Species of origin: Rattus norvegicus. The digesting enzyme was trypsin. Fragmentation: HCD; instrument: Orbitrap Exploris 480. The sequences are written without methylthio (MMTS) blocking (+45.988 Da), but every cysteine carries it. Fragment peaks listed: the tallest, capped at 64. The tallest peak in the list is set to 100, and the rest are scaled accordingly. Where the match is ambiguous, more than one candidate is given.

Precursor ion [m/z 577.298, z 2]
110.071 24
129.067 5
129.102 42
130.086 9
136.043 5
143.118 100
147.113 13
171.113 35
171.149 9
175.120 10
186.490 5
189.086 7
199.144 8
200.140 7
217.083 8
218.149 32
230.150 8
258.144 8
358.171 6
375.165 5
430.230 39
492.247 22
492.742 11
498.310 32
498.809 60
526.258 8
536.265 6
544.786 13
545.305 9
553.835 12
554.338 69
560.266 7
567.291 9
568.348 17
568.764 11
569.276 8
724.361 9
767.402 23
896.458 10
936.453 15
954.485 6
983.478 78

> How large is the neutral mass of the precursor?
Mass (neutral) 1152.581 Da, computed as (m/z − 1.00728) × 2.

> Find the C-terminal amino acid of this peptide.
Lysine, written K.

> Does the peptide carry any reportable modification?
Negative.

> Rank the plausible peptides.
AVSESLHPDAK [99%]

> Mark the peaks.
ion	m/z
H immonium	110.071
y1-H2O	129.102
y1-NH3	130.086
a2	143.118
y1	147.113
b2	171.113
int SE-CO	189.086
y2-H2O	200.140
int SE	217.083
y2	218.149
a3	230.150
b3	258.144
y4	430.230
y9^2	492.247
y5	567.291
b7	724.361
y7	767.402
y8	896.458
b9	936.453
y9	983.478

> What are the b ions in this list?
b2, b3, b7 and b9.